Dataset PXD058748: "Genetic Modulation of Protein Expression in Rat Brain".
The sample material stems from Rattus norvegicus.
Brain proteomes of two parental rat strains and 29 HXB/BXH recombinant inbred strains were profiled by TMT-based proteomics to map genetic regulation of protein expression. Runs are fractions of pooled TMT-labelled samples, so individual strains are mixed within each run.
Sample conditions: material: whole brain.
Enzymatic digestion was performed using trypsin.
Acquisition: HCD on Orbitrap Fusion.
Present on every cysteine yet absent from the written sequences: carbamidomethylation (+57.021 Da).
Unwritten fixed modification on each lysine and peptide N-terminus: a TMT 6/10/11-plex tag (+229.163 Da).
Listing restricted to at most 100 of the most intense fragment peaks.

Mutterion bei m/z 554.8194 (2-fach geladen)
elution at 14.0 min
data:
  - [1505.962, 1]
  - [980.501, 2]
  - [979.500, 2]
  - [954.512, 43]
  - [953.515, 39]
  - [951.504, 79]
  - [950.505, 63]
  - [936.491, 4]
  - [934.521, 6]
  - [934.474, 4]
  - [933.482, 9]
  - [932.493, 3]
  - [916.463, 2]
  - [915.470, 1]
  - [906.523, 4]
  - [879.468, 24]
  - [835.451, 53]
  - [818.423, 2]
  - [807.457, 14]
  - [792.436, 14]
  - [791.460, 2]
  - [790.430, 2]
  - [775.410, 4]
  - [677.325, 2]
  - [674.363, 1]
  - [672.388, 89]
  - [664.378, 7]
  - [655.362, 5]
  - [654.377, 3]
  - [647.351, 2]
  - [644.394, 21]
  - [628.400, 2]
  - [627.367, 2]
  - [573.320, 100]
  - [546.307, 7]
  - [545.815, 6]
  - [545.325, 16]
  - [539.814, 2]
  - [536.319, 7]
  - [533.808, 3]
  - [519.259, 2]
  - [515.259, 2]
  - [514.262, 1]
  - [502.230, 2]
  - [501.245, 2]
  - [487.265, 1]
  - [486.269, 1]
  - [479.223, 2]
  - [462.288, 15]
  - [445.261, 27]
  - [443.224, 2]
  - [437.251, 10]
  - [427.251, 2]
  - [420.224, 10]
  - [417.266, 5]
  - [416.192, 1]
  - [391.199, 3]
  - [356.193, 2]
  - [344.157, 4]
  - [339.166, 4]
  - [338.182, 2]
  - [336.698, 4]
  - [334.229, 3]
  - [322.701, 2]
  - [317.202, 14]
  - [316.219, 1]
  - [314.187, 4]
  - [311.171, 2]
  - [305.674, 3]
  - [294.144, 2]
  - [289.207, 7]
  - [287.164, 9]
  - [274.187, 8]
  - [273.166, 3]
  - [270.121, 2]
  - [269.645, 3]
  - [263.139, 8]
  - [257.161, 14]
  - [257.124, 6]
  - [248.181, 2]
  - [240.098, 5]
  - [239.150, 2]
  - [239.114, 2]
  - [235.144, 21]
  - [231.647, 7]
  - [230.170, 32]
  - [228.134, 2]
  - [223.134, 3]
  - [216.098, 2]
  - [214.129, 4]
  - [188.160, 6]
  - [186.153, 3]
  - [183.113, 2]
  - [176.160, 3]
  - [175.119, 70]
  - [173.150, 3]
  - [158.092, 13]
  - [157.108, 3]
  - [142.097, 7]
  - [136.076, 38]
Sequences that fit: {"SQQVYVR": "99%"}
Molecular formula: C46[13C]4H82N13[15N]O14
Calculated mass: 1107.6239 Da
Mass error: +0.3 ppm
Bond coverage: 6 of 6
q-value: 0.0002
Taxon: Rattus norvegicus
Neutral mass: 1107.624 Da
Order taken from the database: none
Peak labels: 175.119 is y1; 274.187 is y2; 437.251 is y3; 536.319 is y4; 664.378 is y5; 792.436 is y6; 317.202 is b1; 445.261 is b2; 573.320 is b3; 672.388 is b4; 835.451 is b5; 934.521 is b6; 157.108 is y1-H2O; 158.092 is y1-NH3; 257.161 is y2-NH3; 420.224 is y3-NH3; 647.351 is y5-NH3; 775.410 is y6-NH3; 427.251 is b2-H2O; 654.377 is b4-H2O; 655.362 is b4-NH3; 818.423 is b5-NH3; 289.207 is a1; 417.266 is a2; 545.325 is a3; 644.394 is a4; 807.457 is a5; 906.523 is a6; 545.815 is p-H2O 2+; 546.307 is p-NH3 2+; 228.134 is int. QV; 235.144 is int. VY-CO; 257.124 is int. QQ; 263.139 is int. VY; 356.193 is int. QQV; 391.199 is int. QVY; 519.259 is int. QQVY; 136.076 is Imm-Y; 230.170 is whole tag